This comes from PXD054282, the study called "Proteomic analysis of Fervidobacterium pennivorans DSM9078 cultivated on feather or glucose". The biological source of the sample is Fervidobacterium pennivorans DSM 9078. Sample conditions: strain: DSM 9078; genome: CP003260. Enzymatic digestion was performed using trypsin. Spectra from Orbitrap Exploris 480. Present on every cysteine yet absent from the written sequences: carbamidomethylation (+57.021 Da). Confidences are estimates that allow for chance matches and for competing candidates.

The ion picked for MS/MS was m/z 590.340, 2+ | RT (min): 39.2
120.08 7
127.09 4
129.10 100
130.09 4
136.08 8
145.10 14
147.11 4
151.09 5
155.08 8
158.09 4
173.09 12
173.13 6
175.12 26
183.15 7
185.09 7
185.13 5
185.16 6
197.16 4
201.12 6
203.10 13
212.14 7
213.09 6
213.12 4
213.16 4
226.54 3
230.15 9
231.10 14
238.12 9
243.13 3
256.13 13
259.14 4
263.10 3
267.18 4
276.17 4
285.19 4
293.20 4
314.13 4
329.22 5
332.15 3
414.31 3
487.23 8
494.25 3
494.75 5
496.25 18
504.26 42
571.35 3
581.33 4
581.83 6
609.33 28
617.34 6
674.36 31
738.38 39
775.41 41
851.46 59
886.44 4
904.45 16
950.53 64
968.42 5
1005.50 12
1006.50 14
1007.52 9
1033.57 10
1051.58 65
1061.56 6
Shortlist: {"KTVLEIGYTR": "confident, 99%"}
PTMs: none | Share of listed intensity explained: 45% | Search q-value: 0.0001 | Protein: S-adenosylmethionine synthase (metK, H9UAG0) | Residues: 70-79 | Species: Fervidobacterium pennivorans | Neutral mass: 1178.665 Da | Residues whose order the peaks leave open: G7-Y8
Fragment assignments:
120.08 7 ?
127.09 4 ?
129.10 100 ?
130.09 4 ?
136.08 8 imm. Y
145.10 14 ?
147.11 4 ?
151.09 5 ?
155.08 8 ?
158.09 4 y1-17
173.09 12 ?
173.13 6 int TV-28
175.12 26 y1
183.15 7 ?
185.09 7 ?
185.13 5 ?
185.16 6 int VL-28
197.16 4 ?
201.12 6 int TV
203.10 13 ?
212.14 7 b2-18
213.09 6 ?
213.12 4 b2-17
213.16 4 int VL
226.54 3 ?
230.15 9 b2
231.10 14 ?
238.12 9 ?
243.13 3 int LE
256.13 13 ?
259.14 4 y2-17
263.10 3 ?
267.18 4 ?
276.17 4 y2
285.19 4 ?
293.20 4 ?
314.13 4 ?
329.22 5 b3
332.15 3 ?
414.31 3 ?
487.23 8 ?
494.25 3 ?
494.75 5 ?
496.25 18 y4
504.26 42 ?
571.35 3 ?
581.33 4 precursor-18^2+
581.83 6 ?
609.33 28 y5
617.34 6 ?
674.36 31 ?
738.38 39 y6
775.41 41 ?
851.46 59 y7
886.44 4 ?
904.45 16 ?
950.53 64 y8
968.42 5 ?
1005.50 12 ?
1006.50 14 ?
1007.52 9 ?
1033.57 10 y9-18
1051.58 65 y9
1061.56 6 ?
Probable second peptide in the scan: ATTETGLPTMR (2+), giving b2 173.09, y4 504.26, y5 617.34, y6 674.36, y7 775.41, y8 904.45, y9 1005.50